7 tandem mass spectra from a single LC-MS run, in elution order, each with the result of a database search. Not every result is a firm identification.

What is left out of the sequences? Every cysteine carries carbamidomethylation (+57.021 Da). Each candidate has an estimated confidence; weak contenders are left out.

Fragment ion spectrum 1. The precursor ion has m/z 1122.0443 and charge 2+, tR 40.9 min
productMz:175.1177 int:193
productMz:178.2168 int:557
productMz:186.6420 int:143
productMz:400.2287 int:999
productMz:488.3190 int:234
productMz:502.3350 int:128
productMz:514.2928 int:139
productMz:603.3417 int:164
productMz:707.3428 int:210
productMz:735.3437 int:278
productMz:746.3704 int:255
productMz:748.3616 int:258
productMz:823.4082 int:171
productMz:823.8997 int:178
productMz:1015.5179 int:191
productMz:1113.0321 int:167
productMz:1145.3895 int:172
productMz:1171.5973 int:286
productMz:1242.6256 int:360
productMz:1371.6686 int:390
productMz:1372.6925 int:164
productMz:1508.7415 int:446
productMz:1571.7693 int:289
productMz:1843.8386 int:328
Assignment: LSSFYHHEAGVTALSQDPQR, 90%
PTMs: none
Monoisotopic mass: 2242.0767 Da
Precursor mass error: -1.2 ppm
Backbone bonds with an ion: 8 of 19
Observed mass: 2242.074 Da
Ion assignments:
- y1, 175.1177
- y3, 400.2287
- y9, 1015.5179
- y11, 1171.5973
- y12, 1242.6256
- y13, 1371.6686
- y14, 1508.7415
- y15++, 823.4082
- b6, 735.3437
- b17, 1843.8386
- y14-NH3++, 746.3704
- b14-H2O++, 748.3616
- a6, 707.3428
- precursor-H2O++, 1113.0321

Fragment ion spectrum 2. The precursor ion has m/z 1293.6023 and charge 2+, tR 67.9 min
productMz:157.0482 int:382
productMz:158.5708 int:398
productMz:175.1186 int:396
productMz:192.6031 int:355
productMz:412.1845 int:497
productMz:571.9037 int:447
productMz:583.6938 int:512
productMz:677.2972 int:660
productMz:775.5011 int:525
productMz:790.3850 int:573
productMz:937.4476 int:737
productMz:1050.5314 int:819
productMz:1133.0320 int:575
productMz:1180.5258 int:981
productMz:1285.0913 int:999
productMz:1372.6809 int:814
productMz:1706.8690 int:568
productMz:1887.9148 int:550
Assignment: LLQQCGPQCEGHQLFLCNVER, 90%
PTMs: only the fixed ones
Monoisotopic mass: 2585.1937 Da
Precursor mass error: -1.4 ppm
Backbone bonds with an ion: 7 of 20
Observed mass: 2585.190 Da
Ion assignments:
- y1, 175.1186
- y5, 677.2972
- y6, 790.3850
- y7, 937.4476
- y8, 1050.5314
- y11, 1372.6809
- y19++, 1180.5258
- b19-H2O++, 1133.0320
- precursor-NH3++, 1285.0913

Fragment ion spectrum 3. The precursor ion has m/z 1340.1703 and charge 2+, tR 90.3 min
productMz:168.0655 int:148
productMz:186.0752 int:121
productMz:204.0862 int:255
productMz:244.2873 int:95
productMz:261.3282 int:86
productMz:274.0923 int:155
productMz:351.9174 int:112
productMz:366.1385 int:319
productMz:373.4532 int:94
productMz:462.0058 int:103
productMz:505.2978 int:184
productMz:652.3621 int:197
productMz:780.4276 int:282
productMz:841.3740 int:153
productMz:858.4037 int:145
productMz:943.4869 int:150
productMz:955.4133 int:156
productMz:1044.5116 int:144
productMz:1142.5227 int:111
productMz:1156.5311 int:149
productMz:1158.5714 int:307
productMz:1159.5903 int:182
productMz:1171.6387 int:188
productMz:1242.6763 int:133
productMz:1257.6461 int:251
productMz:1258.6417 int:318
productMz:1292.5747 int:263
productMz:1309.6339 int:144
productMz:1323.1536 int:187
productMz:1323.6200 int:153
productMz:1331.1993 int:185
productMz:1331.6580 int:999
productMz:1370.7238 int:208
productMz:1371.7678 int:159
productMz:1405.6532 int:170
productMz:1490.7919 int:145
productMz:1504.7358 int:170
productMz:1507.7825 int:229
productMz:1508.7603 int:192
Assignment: QVMNTHFNSLHIVNTYGAFGSITK, 90%
PTMs: none
Monoisotopic mass: 2678.3275 Da
Precursor mass error: -0.5 ppm
Backbone bonds with an ion: 9 of 23
Observed mass: 2678.326 Da
Ion assignments:
- y5, 505.2978
- y6, 652.3621
- y8, 780.4276
- y9, 943.4869
- y11, 1158.5714
- y12, 1257.6461
- y13, 1370.7238
- y14, 1507.7825
- b7, 858.4037
- b11, 1309.6339
- y14-NH3, 1490.7919
- b7-NH3, 841.3740
- b8-NH3, 955.4133
- b11-NH3, 1292.5747
- b12-NH3, 1405.6532
- b13-NH3, 1504.7358
- precursor-NH3++, 1331.6580
- y12 isotope, 1258.6417

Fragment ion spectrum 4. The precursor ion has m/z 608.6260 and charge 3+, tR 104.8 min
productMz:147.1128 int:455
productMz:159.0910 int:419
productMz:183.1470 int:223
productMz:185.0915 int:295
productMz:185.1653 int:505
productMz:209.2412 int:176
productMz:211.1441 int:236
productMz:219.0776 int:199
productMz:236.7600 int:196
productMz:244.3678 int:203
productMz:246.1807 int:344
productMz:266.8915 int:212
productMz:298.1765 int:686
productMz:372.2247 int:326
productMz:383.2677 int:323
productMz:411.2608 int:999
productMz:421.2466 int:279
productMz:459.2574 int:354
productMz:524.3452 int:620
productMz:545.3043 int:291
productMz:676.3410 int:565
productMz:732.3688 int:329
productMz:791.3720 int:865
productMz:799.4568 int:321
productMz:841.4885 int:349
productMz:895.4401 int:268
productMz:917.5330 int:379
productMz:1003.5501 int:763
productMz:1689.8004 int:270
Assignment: SPLIIFSDCDMNNAVK, 99%
PTMs: only the fixed ones
Monoisotopic mass: 1822.8594 Da
Precursor mass error: -1.7 ppm
Backbone bonds with an ion: 9 of 15
Observed mass: 1822.856 Da
Ion assignments:
- y1, 147.1128
- y2, 246.1807
- y5, 545.3043
- y6, 676.3410
- y7, 791.3720
- b2, 185.0915
- b3, 298.1765
- b4, 411.2608
- b5, 524.3452
- a4, 383.2677
- int PL, 211.1441

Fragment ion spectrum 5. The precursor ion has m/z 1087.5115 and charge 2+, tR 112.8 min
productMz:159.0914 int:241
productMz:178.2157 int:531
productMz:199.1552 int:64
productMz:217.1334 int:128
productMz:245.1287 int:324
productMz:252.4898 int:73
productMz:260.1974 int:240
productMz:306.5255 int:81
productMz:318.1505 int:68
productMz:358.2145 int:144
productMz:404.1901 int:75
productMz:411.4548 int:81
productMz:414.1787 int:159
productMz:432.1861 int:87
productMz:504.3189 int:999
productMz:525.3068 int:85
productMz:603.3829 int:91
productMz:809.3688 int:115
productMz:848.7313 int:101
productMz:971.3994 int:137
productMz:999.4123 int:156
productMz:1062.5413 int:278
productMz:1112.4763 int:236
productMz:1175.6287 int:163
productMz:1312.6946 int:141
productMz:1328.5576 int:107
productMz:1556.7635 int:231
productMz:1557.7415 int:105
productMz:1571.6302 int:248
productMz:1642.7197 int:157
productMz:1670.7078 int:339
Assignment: SGTWWDEHLSEENVPFIK, 99%
PTMs: none
Monoisotopic mass: 2173.0116 Da
Precursor mass error: -1.5 ppm
Backbone bonds with an ion: 9 of 17
Observed mass: 2173.008 Da
Ion assignments:
- y2, 260.1974
- y4, 504.3189
- y5, 603.3829
- y9, 1062.5413
- y10, 1175.6287
- y11, 1312.6946
- y13, 1556.7635
- b4, 432.1861
- b8, 999.4123
- b9, 1112.4763
- b11, 1328.5576
- b13, 1571.6302
- b14, 1670.7078
- b4-H2O, 414.1787
- a4, 404.1901
- a8, 971.3994
- a14, 1642.7197
- int PF-CO, 217.1334
- int PF, 245.1287
- int PFI, 358.2145
- imm. W, 159.0914

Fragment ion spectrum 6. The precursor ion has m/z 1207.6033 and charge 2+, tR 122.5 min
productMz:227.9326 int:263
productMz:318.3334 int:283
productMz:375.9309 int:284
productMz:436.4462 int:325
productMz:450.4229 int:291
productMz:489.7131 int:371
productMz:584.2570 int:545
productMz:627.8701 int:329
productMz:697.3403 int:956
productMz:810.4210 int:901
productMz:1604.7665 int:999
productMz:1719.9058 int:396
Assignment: NGQHFIIPQMADSSLDLSELAK, 60%; alternatively none of these, 40%
Observed mass: 2413.192 Da
Ion assignments:
- y15, 1604.7665
- b5, 584.2570
- b6, 697.3403
- b7, 810.4210

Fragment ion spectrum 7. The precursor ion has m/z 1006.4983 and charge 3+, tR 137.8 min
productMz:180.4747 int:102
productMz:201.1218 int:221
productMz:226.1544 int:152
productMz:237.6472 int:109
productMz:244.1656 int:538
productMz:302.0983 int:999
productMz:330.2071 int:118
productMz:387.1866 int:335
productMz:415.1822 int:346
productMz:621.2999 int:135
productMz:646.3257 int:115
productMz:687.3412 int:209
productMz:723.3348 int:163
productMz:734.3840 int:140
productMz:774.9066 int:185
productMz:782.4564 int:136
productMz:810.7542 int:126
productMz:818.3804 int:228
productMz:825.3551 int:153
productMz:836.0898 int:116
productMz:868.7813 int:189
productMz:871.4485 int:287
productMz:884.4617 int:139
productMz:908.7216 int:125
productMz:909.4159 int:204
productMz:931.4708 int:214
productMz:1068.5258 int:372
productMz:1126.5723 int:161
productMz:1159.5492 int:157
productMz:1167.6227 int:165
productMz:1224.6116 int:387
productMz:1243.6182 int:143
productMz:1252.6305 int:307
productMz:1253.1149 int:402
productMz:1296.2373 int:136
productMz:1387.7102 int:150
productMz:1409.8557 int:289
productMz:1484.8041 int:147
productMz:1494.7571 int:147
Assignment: ADDIVGPVTHEIFENNVVHLMWQEPK, 90%
PTMs: none
Monoisotopic mass: 3016.4753 Da
Precursor mass error: -0.7 ppm
Backbone bonds with an ion: 9 of 25
Observed mass: 3016.473 Da
Ion assignments:
- y2, 244.1656
- y5, 687.3412
- y6, 818.3804
- y7, 931.4708
- y8, 1068.5258
- y12, 1494.7571
- y21++, 1252.6305
- b3, 302.0983
- b4, 415.1822
- y2-H2O, 226.1544
- y21-H2O++, 1243.6182
- a4, 387.1866
- int VT, 201.1218

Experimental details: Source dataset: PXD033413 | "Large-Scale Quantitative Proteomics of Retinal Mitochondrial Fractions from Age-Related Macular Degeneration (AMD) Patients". Species: Homo sapiens. Sample details: material: retinal pigment epithelium, organelle-enriched fraction; clinical group: no AMD (Minnesota Grading System stage 1). Digestion was done with trypsin. MS/MS acquired on Orbitrap Fusion Lumos.